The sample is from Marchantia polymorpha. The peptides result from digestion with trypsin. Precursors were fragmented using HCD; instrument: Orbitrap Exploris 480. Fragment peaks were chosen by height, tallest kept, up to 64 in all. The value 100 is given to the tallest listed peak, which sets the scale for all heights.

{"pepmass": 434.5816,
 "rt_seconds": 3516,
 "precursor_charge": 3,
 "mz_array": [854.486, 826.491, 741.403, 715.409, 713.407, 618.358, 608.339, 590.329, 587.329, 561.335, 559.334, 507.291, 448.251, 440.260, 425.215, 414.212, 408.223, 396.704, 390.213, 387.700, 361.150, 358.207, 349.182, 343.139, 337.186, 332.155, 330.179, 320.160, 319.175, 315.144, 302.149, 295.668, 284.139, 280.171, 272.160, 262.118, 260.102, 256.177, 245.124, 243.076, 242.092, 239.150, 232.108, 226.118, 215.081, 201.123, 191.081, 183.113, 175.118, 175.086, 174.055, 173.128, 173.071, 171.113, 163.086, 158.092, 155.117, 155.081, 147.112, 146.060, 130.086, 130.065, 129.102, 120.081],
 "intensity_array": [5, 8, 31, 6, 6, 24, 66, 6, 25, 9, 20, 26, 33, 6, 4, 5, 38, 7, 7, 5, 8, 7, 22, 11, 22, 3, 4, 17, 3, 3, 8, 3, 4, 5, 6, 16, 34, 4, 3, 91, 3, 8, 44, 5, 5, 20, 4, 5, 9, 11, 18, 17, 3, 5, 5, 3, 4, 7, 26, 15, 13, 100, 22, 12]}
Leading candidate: VRPSFPGIVSSR
Match probability: 99%
Chemical formula: C58H96N18O16
Monoisotopic mass: 1300.7252 Da
Error: -1.7 ppm
Explained intensity: 26%
Protein: Lipoyl-binding domain-containing protein (AXG93_2210s1080, A0A176VWN7)
Organism: Marchantia polymorpha
Cleavage: one end was not made by the enzyme
Peaks accounted for: 448.251 [y4]; 741.403 [b7]; 587.329 [b5]; 618.358 [y6]; 349.182 [y3]; 559.334 [a5]; 120.081 [b2-NH3^2+]; 175.118 [y1]; 561.335 [y5]; 826.491 [a8]; 239.150 [b2-NH3]; 302.149 [int. FPG]; 358.207 [y7^2+]; 715.409 [y7]; 440.260 [b4]; 713.407 [a7]; 854.486 [b8]; 256.177 [b2]; 332.155 [y3-NH3]; 245.124 [y2-NH3]; 158.092 [y1-NH3]